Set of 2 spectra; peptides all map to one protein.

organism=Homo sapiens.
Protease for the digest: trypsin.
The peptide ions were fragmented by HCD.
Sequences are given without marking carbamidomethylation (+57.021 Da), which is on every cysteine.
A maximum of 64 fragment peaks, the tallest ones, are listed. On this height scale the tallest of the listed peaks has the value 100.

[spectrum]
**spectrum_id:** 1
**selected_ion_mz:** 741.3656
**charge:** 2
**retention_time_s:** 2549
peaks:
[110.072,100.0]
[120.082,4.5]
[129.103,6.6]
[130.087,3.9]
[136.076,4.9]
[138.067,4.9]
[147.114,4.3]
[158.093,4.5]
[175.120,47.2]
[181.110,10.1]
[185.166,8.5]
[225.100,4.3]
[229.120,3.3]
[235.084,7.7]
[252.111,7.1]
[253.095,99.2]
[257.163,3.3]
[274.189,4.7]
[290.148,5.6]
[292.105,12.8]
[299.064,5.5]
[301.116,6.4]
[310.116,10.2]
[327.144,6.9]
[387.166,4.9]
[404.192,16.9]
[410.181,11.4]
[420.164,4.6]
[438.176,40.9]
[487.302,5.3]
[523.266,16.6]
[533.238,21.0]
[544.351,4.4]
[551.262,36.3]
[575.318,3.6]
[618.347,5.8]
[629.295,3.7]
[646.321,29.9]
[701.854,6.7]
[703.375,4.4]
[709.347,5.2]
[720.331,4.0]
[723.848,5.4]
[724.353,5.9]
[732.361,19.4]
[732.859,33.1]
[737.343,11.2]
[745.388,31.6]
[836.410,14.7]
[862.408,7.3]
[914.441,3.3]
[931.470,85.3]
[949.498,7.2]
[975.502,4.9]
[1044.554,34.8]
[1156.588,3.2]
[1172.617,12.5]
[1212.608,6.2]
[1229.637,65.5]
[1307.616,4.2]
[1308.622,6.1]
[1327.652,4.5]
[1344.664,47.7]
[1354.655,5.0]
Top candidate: HN[Deamidated]GQIWVLENDR
Estimated confidence: very high
Not ruled out: -
Fragment matches: y(1) at 175.12 | y(2) at 290.15 | y(3) at 404.19 | y(4) at 533.24 | y(5) at 646.32 | y(6) at 745.39 | y(7) at 931.47 | y(8) at 1044.55 | y(9) at 1172.62 | y(10) at 1229.64 | y(11) at 1344.66 | b(2) at 253.10 | b(3) at 310.12 | b(4) at 438.18 | b(5) at 551.26 | b(6) at 737.34 | b(7) at 836.41 | b(8) at 949.50 | b(11) at 1307.62 | y(1)-NH3 at 158.09 | y(3)-NH3 at 387.17 | y(5)-NH3 at 629.30 | y(7)-NH3 at 914.44 | y(10)-NH3 at 1212.61 | b(2)-H2O at 235.08 | b(3)-H2O at 292.11 | b(4)-H2O at 420.16 | a(2) at 225.10 | a(4) at 410.18 | a(5) at 523.27 | a(6) at 709.35 | parent-H2O++ at 732.36 | parent-NH3++ at 732.86 | N[Deamidated]GQ internal at 301.12 | imm H at 110.07 | b(11) iso1 at 1308.62

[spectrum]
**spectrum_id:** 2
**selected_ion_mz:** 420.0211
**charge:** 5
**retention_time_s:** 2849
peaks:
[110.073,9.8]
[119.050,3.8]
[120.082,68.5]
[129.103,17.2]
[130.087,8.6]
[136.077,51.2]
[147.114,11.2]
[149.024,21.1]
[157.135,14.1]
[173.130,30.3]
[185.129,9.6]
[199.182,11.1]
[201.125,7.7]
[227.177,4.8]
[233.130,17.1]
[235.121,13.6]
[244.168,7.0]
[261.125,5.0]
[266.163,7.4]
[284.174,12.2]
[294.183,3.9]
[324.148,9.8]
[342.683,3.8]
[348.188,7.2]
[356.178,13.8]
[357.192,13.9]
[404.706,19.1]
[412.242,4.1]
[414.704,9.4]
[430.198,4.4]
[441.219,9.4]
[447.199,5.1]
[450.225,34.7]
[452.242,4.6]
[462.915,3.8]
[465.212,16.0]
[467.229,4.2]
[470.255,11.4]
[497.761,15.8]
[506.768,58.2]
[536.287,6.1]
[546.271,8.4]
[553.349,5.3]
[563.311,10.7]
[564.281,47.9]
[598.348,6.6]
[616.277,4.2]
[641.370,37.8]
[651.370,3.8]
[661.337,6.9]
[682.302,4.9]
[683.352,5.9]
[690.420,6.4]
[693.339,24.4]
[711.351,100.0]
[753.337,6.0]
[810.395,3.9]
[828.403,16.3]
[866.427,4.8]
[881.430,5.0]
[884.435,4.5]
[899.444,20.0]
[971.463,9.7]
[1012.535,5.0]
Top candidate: PHTEVFPYILADDKWHK
Estimated confidence: very high
Not ruled out: -
Fragment matches: y(1) at 147.11 | y(2) at 284.17 | y(3) at 470.26 | y(4) at 598.35 | y(5)++ at 357.19 | y(6) at 828.40 | y(6)++ at 414.70 | y(7) at 899.44 | y(7)++ at 450.23 | y(8) at 1012.54 | y(8)++ at 506.77 | y(9)++ at 563.31 | b(2) at 235.12 | b(4) at 465.21 | b(5) at 564.28 | b(6) at 711.35 | b(6)++ at 356.18 | b(7)++ at 404.71 | b(8) at 971.46 | y(1)-H2O at 129.10 | y(1)-NH3 at 130.09 | y(2)-H2O at 266.16 | y(3)-H2O at 452.24 | y(5)-H2O++ at 348.19 | y(6)-H2O at 810.40 | y(7)-H2O at 881.43 | y(7)-H2O++ at 441.22 | y(8)-H2O++ at 497.76 | b(4)-H2O at 447.20 | b(5)-H2O at 546.27 | b(6)-H2O at 693.34 | b(12)-H2O++ at 683.35 | a(5) at 536.29 | LA-CO internal at 157.14 | LA internal at 185.13 | IL-CO internal at 199.18 | IL internal at 227.18 | PY-CO internal at 233.13 | PY internal at 261.13 | WH internal at 324.15 | ADDK internal at 430.20 | HTEV internal at 467.23 | imm H at 110.07 | imm F at 120.08 | imm Y at 136.08

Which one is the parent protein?
Protein kinase C-binding protein NELL2 (NELL2, Q99435).

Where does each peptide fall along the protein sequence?
PHTEVFPYILADDKWHK (136-152), HNGQIWVLENDR (648-659).

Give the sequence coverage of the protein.
They account for 29 of the protein's 816 residues (4%).